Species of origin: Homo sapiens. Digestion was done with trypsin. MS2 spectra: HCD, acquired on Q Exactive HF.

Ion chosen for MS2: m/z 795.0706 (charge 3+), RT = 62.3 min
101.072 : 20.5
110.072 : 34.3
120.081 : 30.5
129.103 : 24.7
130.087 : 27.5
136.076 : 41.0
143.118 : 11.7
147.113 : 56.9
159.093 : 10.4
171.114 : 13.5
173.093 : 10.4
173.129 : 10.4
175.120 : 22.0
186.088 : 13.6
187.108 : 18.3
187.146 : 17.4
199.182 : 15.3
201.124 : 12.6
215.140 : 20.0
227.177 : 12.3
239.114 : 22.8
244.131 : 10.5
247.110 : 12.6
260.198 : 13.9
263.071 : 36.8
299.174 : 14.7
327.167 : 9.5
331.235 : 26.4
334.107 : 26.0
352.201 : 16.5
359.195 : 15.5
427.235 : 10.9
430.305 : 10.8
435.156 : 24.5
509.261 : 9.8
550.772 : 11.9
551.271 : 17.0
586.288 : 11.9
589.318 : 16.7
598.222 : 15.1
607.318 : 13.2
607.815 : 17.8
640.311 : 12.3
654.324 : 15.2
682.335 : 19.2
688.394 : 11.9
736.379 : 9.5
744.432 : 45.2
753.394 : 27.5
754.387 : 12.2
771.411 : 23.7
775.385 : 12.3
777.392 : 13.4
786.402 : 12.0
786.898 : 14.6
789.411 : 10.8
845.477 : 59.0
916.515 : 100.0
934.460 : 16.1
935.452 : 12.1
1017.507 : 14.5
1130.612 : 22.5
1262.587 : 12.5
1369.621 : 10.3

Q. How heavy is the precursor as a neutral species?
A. Computed: 2382.190 Da. Method: (m/z − 1.00728) × 3.

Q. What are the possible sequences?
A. IGQGASGTVYTAM[+15.9949]DVATGQEVAIK
Confidence in the match: 99%

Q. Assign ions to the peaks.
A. y1 at 147.113, y2 at 260.198, y3 at 331.235, y4 at 430.305, y7 at 744.432, y8 at 845.477, y9 at 916.515, y11 at 1130.612, b2 at 171.114, b3 at 299.174, b5 at 427.235, b9 at 771.411, b10 at 934.460, y1-18 at 129.103, y1-17 at 130.087, b8-18 at 654.324, b9-18 at 753.394, b11-18 at 1017.507, a2 at 143.118, internal TA at 173.093, internal TV-28 at 173.129, internal GQ at 186.088, internal TV at 201.124, internal M[+15.9949]D at 263.071, internal AM[+15.9949]D at 334.107, internal TAM[+15.9949]D at 435.156, immonium Q at 101.072, immonium Y at 136.076

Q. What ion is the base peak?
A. The peak at m/z 916.515 is y9: the last 9 residues (ATGQEVAIK), charge 1+.

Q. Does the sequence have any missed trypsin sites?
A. Count: 0.